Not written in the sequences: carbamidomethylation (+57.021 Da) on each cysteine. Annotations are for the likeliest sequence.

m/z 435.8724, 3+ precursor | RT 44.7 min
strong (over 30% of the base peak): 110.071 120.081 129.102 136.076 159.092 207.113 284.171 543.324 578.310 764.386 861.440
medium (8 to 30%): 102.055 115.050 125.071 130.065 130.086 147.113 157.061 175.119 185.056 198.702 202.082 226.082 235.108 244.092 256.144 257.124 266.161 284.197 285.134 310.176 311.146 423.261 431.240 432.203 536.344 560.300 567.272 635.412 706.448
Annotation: 147.11: y1 +K | 284.17: y2 +H | 431.24: y3 +F | 578.31: y4 +F | 764.39: y5 +W | 861.44: y6 +P | 202.08: b2 +SN | 129.10: y1-H2O | 130.09: y1-NH3 | 266.16: y2-H2O | 560.30: y4-H2O | 185.06: b2-NH3 | 226.08: NE-H2O internal | 244.09: NE internal | 285.13: FH internal | 432.20: FFH internal | 102.06: imm. E | 110.07: imm. H | 120.08: imm. F | 159.09: imm. W
Interpretation: SNENPWFFHK, 99%
Elemental formula: C62H80N16O16
Precursor error: +1.2 ppm
Matched intensity: 58%
Backbone bonds with an ion: 7 of 9
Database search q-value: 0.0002
Protein's organism: Schistosoma mansoni
Measured neutral mass: 1304.595 Da
Another precursor seems to contribute: YAVLLYK, 2+, precursor 435.26. Ions: 235.11: b2 | 310.18: y2 | 423.26: y3 | 536.34: y4 | 635.41: y5 | 706.45: y6

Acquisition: Source organism: Schistosoma mansoni. Recorded for this sample: material: esophageal fragment; time: adult, 45 days after mouse infection. Peptides were produced with trypsin as the protease.